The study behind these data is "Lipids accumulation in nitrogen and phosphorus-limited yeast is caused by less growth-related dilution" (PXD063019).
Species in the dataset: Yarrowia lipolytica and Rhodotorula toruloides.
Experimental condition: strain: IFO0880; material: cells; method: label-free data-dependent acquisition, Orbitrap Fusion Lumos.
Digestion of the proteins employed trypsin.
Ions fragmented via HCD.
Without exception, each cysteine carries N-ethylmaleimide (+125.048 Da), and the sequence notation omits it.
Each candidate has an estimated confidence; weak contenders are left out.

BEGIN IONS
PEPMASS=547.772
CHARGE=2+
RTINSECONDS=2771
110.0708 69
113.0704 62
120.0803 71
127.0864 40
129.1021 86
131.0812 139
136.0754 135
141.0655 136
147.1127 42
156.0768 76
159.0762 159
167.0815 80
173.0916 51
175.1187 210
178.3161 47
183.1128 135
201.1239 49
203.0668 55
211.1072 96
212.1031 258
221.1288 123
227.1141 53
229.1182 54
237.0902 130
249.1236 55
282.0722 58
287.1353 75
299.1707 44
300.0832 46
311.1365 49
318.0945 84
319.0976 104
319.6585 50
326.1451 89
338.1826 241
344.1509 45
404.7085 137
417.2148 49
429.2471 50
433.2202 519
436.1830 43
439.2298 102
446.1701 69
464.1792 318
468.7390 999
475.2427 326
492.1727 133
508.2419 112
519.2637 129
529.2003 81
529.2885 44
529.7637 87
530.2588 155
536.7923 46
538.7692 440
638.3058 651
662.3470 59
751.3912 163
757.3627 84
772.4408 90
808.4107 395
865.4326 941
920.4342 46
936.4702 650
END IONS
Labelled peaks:
y1 +R: 175.12
y2 +Y: 338.18
y3 +H: 475.24
y4 +Y: 638.31
y5 +L: 751.39
y6 +G: 808.41
y6^2: 404.71
y7 +G: 865.43
y7^2: 433.22
y8 +A: 936.47
y8^2: 468.74
y9^2 +T: 519.26
b2 +GT: 159.08
b4 +AG: 287.14
b8: 757.36
b9 +Y: 920.43
b2-H2O: 141.07
b3-H2O: 212.10
b5-H2O: 326.15
b6-H2O: 439.23
a2: 131.08
precursor-H2O^2: 538.77
int. TA: 173.09
int. AGGL: 299.17
imm. H: 110.07
imm. Y: 136.08
First choice: GTAGGLYHYR (near certain, 99%)
Modifications: none | Chemical formula: C49H71N15O14 | Explained intensity: 70% | Precursor neutral mass: 1093.529 Da | Specificity: one end was not made by the enzyme | Stretches of unproven order: none